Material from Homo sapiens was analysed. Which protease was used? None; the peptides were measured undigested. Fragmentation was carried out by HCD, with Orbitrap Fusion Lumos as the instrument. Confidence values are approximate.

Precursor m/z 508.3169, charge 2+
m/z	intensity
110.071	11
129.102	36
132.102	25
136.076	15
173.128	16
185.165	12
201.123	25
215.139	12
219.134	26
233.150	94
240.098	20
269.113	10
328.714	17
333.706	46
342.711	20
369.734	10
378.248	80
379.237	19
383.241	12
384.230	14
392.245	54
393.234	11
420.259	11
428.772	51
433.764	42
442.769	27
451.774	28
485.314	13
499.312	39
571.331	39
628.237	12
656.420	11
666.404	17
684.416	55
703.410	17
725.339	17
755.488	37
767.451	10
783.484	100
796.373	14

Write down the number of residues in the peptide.
Residue count: 9.

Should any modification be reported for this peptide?
The answer is no.

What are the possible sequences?
QRASKLVTL
Match probability: 0.99

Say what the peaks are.
132.102 (y1); 173.128 (int(VT-CO)); 201.123 (int(VT)); 215.139 (y2-H2O); 233.150 (y2); 333.706 (b6-H2O^2); 342.711 (b6^2); 383.241 (b7-H2O^2); 392.245 (b7^2); 433.764 (b8-H2O^2); 442.769 (b8^2); 499.312 (prec-H2O^2); 571.331 (b5); 656.420 (a6); 666.404 (b6-H2O); 684.416 (b6); 755.488 (a7); 783.484 (b7)

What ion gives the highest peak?
For m/z 783.484, the assignment is b7: the first 7 residues (QRASKLV), charge 1+.

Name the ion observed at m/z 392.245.
mz=392.245; ion=b7^2; description=the first 7 residues (QRASKLV), charge 2+

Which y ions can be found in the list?
y1 and y2.

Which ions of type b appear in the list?
b5, b6, b7 and b8.